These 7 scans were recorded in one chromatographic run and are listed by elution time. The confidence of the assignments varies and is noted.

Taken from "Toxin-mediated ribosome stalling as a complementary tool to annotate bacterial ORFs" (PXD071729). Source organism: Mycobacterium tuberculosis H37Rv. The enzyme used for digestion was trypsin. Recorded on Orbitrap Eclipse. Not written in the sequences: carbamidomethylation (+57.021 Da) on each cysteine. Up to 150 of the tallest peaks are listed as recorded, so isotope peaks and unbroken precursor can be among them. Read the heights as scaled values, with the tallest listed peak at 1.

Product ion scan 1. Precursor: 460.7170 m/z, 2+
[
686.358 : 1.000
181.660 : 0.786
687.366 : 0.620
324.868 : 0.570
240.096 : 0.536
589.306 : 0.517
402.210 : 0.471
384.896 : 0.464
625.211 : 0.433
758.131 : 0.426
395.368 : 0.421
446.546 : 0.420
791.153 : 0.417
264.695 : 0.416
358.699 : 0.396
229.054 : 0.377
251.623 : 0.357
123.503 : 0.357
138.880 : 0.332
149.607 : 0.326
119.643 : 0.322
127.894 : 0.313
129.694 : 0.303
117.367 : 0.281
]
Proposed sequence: M[+15.9949]SPQQASR
Reliability: good, 90%
Fragment ions: [(686.358, "y6"), (687.366, "y6 M+1"), (589.306, "y5")]

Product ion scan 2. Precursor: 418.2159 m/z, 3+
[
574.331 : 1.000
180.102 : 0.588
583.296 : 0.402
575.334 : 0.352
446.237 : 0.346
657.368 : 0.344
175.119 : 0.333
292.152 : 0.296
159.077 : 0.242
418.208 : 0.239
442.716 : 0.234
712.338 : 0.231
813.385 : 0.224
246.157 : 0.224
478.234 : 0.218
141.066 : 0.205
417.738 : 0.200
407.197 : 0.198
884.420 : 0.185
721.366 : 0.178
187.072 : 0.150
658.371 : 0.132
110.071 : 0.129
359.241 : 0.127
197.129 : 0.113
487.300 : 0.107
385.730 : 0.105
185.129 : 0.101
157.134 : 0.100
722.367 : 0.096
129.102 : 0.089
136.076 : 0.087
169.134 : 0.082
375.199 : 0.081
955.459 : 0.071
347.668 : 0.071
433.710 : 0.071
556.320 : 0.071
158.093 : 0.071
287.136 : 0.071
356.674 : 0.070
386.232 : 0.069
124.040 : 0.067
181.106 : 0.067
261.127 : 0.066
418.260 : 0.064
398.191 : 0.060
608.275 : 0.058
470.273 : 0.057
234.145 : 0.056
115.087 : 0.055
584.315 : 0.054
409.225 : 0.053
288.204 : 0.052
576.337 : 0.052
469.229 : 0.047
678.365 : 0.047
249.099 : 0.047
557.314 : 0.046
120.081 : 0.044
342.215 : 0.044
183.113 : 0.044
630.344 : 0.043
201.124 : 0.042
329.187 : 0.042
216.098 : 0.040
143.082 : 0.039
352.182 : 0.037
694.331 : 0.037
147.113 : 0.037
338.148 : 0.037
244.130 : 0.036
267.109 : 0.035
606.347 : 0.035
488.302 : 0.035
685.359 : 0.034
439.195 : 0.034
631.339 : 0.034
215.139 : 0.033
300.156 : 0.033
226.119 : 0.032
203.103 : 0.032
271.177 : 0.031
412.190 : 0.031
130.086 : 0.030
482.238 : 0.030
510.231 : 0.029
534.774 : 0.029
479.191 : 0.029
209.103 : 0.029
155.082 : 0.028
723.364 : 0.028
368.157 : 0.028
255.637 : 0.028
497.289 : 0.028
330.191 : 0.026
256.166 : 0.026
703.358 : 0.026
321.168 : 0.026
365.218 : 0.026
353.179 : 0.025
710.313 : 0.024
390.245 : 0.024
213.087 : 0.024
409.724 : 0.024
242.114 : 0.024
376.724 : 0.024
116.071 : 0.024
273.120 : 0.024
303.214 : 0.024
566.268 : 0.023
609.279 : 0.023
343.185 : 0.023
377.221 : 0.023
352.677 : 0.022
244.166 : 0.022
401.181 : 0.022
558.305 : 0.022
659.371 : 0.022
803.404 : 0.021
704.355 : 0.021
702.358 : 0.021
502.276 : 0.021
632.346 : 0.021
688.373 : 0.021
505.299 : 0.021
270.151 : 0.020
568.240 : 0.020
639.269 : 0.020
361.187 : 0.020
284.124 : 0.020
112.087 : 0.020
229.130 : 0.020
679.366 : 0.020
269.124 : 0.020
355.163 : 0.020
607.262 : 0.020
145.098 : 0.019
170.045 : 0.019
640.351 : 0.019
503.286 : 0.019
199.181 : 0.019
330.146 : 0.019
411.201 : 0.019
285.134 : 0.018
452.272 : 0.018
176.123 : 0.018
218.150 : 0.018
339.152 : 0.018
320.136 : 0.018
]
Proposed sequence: KYGTTAEHFAK
Reliability: tentative, 60%
Could also be: none of these (tentative, 40%)
Fragment ions: [(110.071, "imm(H)"), (129.102, "y1-H2O"), (136.076, "imm(Y)"), (120.081, "imm(F)"), (183.113, "y3++"), (201.124, "y2-NH3"), (147.113, "y1"), (130.086, "y1-NH3"), (365.218, "y3"), (803.404, "y7"), (702.358, "y6"), (502.276, "y4"), (218.150, "y2")]
Likely interfering peptide: GELAATEHAEAR/3 at m/z 418.88, with y1 175.119, b2 187.072, y2 246.157, b3 300.156, y3 375.199, y4 446.237, y5 583.296, y6 712.338, y7 813.385, y8 884.420, y9 955.459

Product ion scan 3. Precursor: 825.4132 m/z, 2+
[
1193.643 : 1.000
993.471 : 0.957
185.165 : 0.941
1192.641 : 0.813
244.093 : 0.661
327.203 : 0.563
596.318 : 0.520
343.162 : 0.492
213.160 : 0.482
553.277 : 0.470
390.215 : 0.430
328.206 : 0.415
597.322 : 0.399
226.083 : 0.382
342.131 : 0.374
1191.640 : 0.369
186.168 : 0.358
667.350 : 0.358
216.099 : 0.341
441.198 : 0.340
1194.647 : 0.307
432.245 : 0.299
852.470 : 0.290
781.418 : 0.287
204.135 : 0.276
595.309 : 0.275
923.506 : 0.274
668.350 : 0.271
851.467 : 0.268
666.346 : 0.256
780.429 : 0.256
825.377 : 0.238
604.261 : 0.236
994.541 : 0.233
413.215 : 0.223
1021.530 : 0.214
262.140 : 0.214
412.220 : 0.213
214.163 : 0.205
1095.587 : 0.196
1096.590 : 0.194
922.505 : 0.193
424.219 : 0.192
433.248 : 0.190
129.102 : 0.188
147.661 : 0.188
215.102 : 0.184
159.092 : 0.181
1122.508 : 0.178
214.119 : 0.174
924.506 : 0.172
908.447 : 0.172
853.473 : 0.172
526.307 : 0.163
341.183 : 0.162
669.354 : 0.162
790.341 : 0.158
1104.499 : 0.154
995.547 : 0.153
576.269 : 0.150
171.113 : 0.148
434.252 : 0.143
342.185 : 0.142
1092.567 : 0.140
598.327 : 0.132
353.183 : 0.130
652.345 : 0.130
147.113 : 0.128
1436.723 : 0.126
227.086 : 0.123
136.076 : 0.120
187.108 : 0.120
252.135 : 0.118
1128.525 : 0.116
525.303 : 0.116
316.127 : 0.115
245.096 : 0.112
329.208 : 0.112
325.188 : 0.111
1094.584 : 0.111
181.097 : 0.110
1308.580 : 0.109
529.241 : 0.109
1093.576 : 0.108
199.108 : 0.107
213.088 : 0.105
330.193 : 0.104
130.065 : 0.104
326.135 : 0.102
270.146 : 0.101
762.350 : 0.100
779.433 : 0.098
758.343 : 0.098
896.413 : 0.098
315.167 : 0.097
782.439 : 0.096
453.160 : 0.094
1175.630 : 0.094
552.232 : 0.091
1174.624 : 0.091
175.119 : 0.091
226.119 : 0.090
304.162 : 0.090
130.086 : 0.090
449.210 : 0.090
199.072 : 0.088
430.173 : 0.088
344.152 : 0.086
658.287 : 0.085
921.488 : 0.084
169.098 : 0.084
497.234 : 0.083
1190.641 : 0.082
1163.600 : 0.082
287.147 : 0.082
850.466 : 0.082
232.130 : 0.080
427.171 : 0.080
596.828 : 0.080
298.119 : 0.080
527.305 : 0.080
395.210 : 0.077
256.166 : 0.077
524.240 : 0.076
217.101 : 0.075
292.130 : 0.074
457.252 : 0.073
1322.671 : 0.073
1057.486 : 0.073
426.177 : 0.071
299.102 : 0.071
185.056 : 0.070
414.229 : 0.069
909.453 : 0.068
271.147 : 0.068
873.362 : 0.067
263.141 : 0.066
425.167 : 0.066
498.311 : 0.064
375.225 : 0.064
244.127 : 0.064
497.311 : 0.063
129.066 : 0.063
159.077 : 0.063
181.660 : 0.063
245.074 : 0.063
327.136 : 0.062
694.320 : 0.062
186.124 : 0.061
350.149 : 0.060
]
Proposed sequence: ASVNDAALTITESAMR
Reliability: good, 90%
Fragment ions: [(1021.530, "y9"), (908.447, "y8"), (1092.567, "y10"), (1094.584, "y10 M+2"), (1093.576, "y10 M+1"), (175.119, "y1"), (1163.600, "y11"), (909.453, "y8 M+1"), (159.077, "b2"), (694.320, "y6")]
Likely interfering peptide: VDQWEPDEVYWGK/2 at m/z 825.88, with y1 147.113, y2 204.135, b2 215.102, b3 343.162, y3 390.215, b4 529.241, y4 553.277, y5 652.345, y7 896.413, y9 1122.508, y10 1308.580

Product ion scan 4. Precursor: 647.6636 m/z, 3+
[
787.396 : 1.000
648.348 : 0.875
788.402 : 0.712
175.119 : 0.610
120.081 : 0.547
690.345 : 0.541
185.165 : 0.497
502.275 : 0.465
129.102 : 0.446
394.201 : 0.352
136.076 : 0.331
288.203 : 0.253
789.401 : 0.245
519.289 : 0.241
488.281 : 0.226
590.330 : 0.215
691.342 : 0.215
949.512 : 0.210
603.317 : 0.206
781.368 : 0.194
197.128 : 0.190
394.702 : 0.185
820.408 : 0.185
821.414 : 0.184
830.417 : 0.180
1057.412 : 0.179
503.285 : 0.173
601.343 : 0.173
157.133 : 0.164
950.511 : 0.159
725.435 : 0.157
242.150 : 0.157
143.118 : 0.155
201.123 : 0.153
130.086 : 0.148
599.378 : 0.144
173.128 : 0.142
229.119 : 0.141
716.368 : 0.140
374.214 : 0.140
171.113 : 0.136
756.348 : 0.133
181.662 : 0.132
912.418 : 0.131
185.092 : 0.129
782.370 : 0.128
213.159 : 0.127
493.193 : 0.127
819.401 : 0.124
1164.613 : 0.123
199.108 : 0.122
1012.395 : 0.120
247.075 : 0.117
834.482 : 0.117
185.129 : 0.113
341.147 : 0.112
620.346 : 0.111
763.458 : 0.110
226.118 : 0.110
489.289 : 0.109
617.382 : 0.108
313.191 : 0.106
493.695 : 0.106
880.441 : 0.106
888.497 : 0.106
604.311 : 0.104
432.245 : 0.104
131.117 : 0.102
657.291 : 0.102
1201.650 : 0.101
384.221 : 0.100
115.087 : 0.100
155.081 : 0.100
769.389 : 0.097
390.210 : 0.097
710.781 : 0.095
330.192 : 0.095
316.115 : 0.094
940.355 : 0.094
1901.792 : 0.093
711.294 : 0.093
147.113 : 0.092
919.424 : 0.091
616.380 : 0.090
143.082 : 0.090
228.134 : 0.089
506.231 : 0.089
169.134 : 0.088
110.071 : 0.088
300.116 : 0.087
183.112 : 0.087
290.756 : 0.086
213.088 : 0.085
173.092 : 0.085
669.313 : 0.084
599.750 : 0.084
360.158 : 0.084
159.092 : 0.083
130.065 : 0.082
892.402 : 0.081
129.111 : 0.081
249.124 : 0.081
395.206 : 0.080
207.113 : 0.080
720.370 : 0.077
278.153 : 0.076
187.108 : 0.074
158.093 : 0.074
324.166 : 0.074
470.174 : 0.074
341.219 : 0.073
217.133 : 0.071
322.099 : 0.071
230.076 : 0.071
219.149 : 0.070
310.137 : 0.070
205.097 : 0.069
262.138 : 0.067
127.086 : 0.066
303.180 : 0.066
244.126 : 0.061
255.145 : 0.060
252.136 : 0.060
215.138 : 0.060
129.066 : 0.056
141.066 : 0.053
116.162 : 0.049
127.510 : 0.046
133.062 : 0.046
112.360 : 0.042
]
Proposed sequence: AAVAALSSMATFTEAGVSTR
Reliability: good, 90%
Fragment ions: [(175.119, "y1"), (120.081, "imm(F)"), (519.289, "y5"), (590.330, "y6"), (820.408, "y8"), (821.414, "y8 M+1"), (242.150, "b3"), (313.191, "b4"), (384.221, "b5"), (115.087, "a2"), (143.082, "b2"), (158.093, "y1-NH3")]

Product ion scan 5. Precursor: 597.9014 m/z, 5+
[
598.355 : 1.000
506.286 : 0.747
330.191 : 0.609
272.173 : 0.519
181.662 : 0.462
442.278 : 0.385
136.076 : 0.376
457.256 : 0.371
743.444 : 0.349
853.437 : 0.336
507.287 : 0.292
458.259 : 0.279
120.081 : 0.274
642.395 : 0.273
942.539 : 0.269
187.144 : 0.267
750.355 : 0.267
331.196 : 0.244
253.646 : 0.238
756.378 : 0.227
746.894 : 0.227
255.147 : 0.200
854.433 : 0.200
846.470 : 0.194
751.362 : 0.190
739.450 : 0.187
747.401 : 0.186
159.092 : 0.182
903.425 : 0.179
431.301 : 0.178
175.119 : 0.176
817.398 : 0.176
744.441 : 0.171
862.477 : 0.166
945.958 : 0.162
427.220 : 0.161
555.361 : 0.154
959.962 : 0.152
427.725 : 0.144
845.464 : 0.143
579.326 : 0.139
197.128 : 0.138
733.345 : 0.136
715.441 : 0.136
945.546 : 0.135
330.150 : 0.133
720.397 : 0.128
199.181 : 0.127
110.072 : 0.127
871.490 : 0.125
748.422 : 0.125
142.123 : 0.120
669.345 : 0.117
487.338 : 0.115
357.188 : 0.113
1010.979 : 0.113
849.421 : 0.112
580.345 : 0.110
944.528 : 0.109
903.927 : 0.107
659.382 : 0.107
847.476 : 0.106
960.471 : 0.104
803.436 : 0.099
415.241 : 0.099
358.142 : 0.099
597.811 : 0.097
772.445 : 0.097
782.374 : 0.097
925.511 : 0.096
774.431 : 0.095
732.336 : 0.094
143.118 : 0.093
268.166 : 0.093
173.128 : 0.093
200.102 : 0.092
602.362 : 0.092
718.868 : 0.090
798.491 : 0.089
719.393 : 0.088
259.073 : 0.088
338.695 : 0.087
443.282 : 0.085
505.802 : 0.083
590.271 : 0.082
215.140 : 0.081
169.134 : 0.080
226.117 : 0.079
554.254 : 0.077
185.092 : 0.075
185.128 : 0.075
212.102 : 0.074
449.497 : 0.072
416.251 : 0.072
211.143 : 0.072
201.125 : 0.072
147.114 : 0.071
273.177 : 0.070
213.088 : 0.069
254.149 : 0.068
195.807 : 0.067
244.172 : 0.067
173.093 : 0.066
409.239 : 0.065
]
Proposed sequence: LTAEQLDGFRQEHSHVGGGLPSYPHPR
Reliability: good, 90%
Fragment ions: [(506.286, "y4"), (272.173, "y2"), (136.076, "imm(Y)"), (853.437, "y7"), (507.287, "y4 M+1"), (120.081, "imm(F)"), (187.144, "a2"), (253.646, "y4++"), (756.378, "y6"), (255.147, "y2-NH3"), (854.433, "y7 M+1"), (175.119, "y1"), (427.220, "y7++"), (427.725, "y7++ M+1"), (197.128, "b2-H2O"), (110.072, "imm(H)"), (669.345, "y5"), (268.166, "b3-H2O"), (215.140, "b2"), (273.177, "y2 M+1"), (254.149, "y4++ M+1"), (409.239, "y3")]

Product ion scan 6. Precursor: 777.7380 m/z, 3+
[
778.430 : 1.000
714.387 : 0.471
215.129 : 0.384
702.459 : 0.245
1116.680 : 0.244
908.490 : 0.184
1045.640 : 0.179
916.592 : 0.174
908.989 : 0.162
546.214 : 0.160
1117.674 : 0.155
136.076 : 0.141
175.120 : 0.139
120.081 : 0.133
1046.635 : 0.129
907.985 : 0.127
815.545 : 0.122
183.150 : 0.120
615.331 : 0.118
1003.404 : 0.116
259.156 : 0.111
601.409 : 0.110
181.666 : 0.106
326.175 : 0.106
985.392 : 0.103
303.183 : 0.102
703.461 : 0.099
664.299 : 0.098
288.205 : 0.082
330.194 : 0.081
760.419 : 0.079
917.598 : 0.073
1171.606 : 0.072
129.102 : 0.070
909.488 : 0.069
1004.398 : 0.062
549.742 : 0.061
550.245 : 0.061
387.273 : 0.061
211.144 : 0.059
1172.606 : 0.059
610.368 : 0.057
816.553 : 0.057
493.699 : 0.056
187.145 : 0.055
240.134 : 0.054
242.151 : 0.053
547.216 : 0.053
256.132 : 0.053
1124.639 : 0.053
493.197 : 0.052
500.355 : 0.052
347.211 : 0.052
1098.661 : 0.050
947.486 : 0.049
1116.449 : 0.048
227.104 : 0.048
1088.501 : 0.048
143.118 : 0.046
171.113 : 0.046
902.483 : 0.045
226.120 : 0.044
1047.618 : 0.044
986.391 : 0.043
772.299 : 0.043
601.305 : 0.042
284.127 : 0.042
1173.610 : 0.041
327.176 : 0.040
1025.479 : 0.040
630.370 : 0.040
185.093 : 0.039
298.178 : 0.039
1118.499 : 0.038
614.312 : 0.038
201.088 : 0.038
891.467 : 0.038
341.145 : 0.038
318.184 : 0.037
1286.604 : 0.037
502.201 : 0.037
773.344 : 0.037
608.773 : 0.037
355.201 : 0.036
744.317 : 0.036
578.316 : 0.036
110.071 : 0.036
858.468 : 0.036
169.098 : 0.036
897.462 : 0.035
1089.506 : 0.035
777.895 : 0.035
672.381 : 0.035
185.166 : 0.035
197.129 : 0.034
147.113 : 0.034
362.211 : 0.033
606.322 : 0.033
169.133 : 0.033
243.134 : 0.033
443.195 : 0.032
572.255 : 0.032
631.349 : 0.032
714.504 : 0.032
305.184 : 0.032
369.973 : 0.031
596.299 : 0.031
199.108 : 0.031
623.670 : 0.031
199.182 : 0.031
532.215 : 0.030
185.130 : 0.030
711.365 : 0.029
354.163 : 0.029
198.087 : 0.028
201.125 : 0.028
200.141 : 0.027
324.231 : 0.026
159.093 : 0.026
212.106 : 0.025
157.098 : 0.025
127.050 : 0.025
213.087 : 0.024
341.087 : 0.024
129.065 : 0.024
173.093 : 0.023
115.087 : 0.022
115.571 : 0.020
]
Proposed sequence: GRGCDPESGSLVAETLTTLVLR
Reliability: firm, 99%
Fragment ions: [(702.459, "y6"), (1116.680, "y10"), (1045.640, "y9"), (916.592, "y8"), (546.214, "b5"), (1117.674, "y10 M+1"), (175.120, "y1"), (1046.635, "y9 M+1"), (815.545, "y7"), (1003.404, "b10"), (601.409, "y5"), (985.392, "b10-H2O"), (703.461, "y6 M+1"), (288.205, "y2"), (917.598, "y8 M+1"), (549.742, "b11-H2O++"), (550.245, "b11-H2O++ M+1"), (387.273, "y3"), (816.553, "y7 M+1"), (493.699, "b10-NH3++"), (547.216, "b5 M+1"), (493.197, "b10-H2O++"), (500.355, "y4"), (1098.661, "y10-H2O"), (986.391, "b10-H2O M+1"), (772.299, "b7"), (1286.604, "b13"), (502.201, "b10++"), (744.317, "a7")]

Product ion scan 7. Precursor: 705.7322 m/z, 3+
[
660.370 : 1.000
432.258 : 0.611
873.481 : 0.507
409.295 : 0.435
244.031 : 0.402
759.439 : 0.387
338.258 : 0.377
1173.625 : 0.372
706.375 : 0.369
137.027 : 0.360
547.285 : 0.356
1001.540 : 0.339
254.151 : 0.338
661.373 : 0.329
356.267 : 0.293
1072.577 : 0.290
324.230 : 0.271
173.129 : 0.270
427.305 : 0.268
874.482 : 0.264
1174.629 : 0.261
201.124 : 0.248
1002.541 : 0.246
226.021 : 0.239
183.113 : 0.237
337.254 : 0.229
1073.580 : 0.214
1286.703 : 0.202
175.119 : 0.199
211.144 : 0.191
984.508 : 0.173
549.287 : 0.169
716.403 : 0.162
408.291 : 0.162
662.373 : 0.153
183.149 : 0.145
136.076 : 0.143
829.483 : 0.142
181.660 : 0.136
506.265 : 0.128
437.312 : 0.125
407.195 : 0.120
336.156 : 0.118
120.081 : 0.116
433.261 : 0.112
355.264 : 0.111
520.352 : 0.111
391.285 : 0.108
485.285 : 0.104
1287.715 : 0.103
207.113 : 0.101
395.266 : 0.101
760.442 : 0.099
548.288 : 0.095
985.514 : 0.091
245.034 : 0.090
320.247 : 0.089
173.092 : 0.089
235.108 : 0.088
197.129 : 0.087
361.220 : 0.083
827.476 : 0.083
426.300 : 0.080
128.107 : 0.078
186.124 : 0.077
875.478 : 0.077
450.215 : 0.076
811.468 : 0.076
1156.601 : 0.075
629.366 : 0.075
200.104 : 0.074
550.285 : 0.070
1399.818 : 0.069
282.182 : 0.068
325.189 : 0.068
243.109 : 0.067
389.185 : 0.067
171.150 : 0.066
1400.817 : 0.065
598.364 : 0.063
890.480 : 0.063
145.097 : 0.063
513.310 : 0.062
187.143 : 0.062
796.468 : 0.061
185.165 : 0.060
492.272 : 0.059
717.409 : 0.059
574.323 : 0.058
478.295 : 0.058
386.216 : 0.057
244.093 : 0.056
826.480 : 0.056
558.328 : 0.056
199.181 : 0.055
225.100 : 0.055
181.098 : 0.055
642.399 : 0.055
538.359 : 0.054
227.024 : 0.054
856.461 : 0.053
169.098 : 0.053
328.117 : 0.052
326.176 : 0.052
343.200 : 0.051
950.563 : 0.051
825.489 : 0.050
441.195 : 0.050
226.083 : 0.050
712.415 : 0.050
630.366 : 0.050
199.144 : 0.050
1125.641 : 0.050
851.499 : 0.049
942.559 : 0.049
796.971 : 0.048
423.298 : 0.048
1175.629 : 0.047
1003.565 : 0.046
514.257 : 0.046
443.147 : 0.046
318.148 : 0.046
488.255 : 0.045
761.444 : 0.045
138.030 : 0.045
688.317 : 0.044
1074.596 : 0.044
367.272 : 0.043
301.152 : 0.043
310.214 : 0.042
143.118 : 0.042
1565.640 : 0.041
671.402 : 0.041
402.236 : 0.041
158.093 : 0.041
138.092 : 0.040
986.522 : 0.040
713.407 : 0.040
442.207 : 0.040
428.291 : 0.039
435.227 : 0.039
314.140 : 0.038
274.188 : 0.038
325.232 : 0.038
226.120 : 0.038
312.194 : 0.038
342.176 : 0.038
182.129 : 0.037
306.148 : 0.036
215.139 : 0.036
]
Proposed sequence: VTAYAPLLLTAQNVIDASVR
Reliability: firm, 99%
Fragment ions: [(660.370, "y6"), (432.258, "y4"), (873.481, "y8"), (759.439, "y7"), (1173.625, "y11"), (547.285, "y5"), (1001.540, "y9"), (254.151, "b3-H2O"), (661.373, "y6 M+1"), (1072.577, "y10"), (324.230, "int(PLL)"), (173.129, "a2"), (874.482, "y8 M+1"), (1174.629, "y11 M+1"), (201.124, "b2"), (1002.541, "y9 M+1"), (183.113, "b2-H2O"), (1073.580, "y10 M+1"), (1286.703, "y12"), (175.119, "y1"), (211.144, "int(PL)"), (984.508, "y9-NH3"), (716.403, "b7"), (662.373, "y6 M+2"), (183.149, "int(PL-CO)"), (136.076, "imm(Y)"), (829.483, "b8"), (506.265, "b5"), (437.312, "int(PLLL)"), (407.195, "int(TAYA)"), (336.156, "int(TAY)"), (433.261, "y4 M+1"), (1287.715, "y12 M+1"), (207.113, "int(AY-CO)"), (395.266, "int(APLL)"), (760.442, "y7 M+1"), (548.288, "y5 M+1"), (985.514, "y9-NH3 M+1"), (173.092, "int(TA)"), (235.108, "int(AY)"), (197.129, "int(LT-H2O)"), (361.220, "y3"), (811.468, "b8-H2O"), (1156.601, "y11-NH3"), (200.104, "int(AQ)"), (282.182, "int(APL)"), (243.109, "int(QN)"), (145.097, "int(TA-CO)"), (187.143, "int(LT-CO)"), (796.468, "y15-H2O++"), (492.272, "y9-H2O++"), (717.409, "b7 M+1"), (538.359, "int(PLLLT)"), (856.461, "y8-NH3"), (169.098, "int(AP)"), (796.971, "y15-H2O++ M+1"), (1175.629, "y11 M+2"), (318.148, "int(TAY-H2O)"), (488.255, "b5-H2O"), (761.444, "y7 M+2"), (301.152, "int(TAQ)"), (158.093, "y1-NH3"), (986.522, "y9-NH3 M+2"), (435.227, "b4"), (274.188, "y2"), (325.232, "int(PLL) M+1"), (342.176, "int(QNV)"), (306.148, "int(AYA)"), (215.139, "int(LT)")]